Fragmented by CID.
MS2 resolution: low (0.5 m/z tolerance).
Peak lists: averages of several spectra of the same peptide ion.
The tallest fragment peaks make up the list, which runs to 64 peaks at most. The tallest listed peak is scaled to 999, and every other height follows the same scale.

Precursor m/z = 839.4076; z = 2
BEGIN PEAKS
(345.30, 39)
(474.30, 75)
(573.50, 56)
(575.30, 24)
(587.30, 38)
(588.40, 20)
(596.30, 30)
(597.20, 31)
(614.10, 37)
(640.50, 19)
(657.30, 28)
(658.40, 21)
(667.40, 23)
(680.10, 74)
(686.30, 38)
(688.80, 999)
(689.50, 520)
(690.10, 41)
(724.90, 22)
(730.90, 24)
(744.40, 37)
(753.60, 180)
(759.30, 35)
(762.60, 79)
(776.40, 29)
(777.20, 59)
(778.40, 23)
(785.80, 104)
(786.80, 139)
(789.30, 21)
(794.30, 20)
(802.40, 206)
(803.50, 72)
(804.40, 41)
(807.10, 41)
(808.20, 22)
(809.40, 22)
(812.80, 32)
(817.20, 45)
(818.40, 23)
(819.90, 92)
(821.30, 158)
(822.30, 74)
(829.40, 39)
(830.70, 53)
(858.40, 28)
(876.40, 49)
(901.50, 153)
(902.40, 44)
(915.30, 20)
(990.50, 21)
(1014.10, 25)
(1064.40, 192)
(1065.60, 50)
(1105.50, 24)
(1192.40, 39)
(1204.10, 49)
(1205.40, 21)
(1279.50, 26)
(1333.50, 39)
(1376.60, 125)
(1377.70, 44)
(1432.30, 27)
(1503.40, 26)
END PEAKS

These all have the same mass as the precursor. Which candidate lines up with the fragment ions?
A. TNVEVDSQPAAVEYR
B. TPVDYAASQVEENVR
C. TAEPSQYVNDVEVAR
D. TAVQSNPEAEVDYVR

Which one? C, TAEPSQYVNDVEVAR.

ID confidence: almost certain, 99%
Fragment ions: 345.30 is y3; 474.30 is y4; 573.50 is y5; 802.40 is y7; 901.50 is y8; 1064.40 is y9; 1279.50 is y11; 1376.60 is y12; 688.80 is y12++; 753.60 is y13++; 777.20 is b7; 876.40 is b8; 990.50 is b9; 1105.50 is b10; 1333.50 is b12; 596.30 is b6-H2O; 597.20 is b6-NH3; 759.30 is b7-H2O; 858.40 is b8-H2O; 803.50 is y7 13C; 902.40 is y8 13C; 1065.60 is y9 13C; 1377.70 is y12 13C